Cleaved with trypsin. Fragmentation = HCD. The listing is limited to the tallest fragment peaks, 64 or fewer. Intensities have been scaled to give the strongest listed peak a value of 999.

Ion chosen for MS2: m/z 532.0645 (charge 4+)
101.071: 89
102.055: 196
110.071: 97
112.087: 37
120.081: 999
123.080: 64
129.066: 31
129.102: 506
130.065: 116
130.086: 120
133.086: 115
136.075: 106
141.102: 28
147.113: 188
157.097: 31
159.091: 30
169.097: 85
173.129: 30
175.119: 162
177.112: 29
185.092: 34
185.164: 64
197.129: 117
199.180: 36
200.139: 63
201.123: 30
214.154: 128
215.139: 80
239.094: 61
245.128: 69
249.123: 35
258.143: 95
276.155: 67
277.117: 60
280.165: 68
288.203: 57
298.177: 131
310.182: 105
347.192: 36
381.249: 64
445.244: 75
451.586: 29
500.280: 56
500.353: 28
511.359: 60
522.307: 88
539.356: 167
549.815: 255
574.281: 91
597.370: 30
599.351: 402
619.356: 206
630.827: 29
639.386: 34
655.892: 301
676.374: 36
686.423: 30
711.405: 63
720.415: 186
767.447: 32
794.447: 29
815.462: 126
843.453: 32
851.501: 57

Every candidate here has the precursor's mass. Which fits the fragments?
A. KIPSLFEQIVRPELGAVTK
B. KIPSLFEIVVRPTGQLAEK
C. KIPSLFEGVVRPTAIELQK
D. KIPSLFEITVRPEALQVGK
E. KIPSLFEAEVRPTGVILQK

The answer is KIPSLFEIVVRPTGQLAEK, option B.

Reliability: 0.99
Labelled peaks:
| m/z | ion |
|---|---|
| 101.071 | imm(Q) |
| 102.055 | imm(E) |
| 112.087 | imm(R-17) |
| 120.081 | imm(F) |
| 129.102 | y(1)-18 |
| 130.086 | y(1)-17 |
| 147.113 | y(1) |
| 157.097 | internal PS-28 |
| 173.129 | internal SL-28 |
| 185.092 | internal PS |
| 201.123 | internal SL |
| 249.123 | internal FE-28 |
| 258.143 | y(2)-18 |
| 276.155 | y(2) |
| 277.117 | internal FE |
| 280.165 | internal IPS-18 |
| 298.177 | internal IPS |
| 347.192 | y(3) |
| 445.244 | internal PSLF |
| 500.280 | y(9)^2 |
| 511.359 | a(5) |
| 539.356 | b(5) |
| 549.815 | y(10)^2 |
| 599.351 | y(11)^2 |
| 655.892 | y(12)^2 |
| 686.423 | b(6) |
| 711.405 | y(13)-18^2 |
| 720.415 | y(13)^2 |
| 815.462 | b(7) |
| 843.453 | y(8) |